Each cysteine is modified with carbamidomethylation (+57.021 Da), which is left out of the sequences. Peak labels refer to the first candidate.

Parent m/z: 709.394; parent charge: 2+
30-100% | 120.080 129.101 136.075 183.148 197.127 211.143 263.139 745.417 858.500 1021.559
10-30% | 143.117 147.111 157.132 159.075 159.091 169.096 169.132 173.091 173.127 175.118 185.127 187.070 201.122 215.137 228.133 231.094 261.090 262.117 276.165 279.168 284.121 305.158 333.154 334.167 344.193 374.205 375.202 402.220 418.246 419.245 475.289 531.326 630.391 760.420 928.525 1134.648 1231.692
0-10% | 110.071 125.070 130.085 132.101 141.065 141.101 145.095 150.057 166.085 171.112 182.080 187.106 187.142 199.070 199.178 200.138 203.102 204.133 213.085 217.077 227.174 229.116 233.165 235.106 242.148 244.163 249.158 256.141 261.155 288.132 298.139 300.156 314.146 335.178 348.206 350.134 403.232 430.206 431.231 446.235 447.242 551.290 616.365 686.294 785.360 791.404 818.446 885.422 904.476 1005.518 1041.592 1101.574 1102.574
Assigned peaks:
175.118 → y1 +R
531.326 → y5
630.391 → y6 +V
745.417 → y7 +D
858.500 → y8 +L
1021.559 → y9 +Y
1134.648 → y10 +L
1231.692 → y11 +P
616.365 → y11(2+)
187.070 → b2 +GE
284.121 → b3 +P
159.075 → a2
242.148 → internal VAA
374.205 → internal PLY
136.075 → immonium Y
Suggested sequence: GEPLYLDVAATLR
How sure: strong
PTMs: none
Theoretical neutral mass: 1416.7613 Da
Matched intensity: 24%
Bonds covered: 8 of 12
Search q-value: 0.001
Termini: one end was not made by the enzyme
Order not fixed by the main ion series: G1-E2, A9-L12

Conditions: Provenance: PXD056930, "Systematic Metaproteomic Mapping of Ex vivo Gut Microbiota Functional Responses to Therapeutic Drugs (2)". Sample details: organism: human gut metagenome; material: feces (ex vivo cultured gut microbiota). The digest was prepared with trypsin. Spectra were recorded on Orbitrap Exploris 480 using HCD fragmentation.